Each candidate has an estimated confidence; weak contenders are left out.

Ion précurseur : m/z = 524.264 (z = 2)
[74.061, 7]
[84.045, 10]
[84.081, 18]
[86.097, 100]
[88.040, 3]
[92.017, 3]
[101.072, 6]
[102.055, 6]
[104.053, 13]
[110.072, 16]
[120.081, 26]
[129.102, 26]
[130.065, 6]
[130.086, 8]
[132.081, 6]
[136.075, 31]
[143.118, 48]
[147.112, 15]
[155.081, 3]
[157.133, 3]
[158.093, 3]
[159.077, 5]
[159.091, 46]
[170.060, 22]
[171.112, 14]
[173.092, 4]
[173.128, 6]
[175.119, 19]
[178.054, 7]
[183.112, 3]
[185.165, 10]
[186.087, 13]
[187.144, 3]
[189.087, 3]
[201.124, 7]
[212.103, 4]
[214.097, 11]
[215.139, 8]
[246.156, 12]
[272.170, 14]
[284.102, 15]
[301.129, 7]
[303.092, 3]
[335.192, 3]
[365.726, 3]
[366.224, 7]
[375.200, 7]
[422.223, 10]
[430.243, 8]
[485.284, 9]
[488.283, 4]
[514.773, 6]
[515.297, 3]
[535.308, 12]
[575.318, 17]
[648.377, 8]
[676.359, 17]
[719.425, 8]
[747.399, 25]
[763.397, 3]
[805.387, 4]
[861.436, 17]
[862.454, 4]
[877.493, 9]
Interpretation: WNATSLEAR (almost certain)
PTMs: none; Chemical formula: C45H70N14O15; Matched intensity: 42%; Bond coverage: 8 of 8; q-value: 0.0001
Ion assignments:
86.097 → immonium L/I
159.091 → immonium W
747.399 → y7+
175.119 → y1+
676.359 → y6+
861.436 → y8+
575.318 → y5+
284.102 → b2-NH3+
246.156 → y2+
422.223 → y8-H2O++
84.045 → immonium E-H2O
74.061 → immonium T
375.200 → y3+
301.129 → b2+
102.055 → immonium E
488.283 → y4+
158.093 → y1-NH3+
Further peaks fit a co-eluting peptide: GLGTAIISTSK/2 at m/z 524.31, with y1+ 147.112, b2+ 171.112, y3+ 335.192, y5+ 535.308, y7+ 719.425, y9+ 877.493

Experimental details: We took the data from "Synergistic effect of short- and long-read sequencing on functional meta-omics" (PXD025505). Experimental condition: organism: human gut metagenome; material: feces; clinical group: healthy; extract: protein fraction from sequential DNA/RNA/protein extraction, in-gel tryptic digest. Proteolysis: trypsin. Analysis was carried out on Q Exactive HF.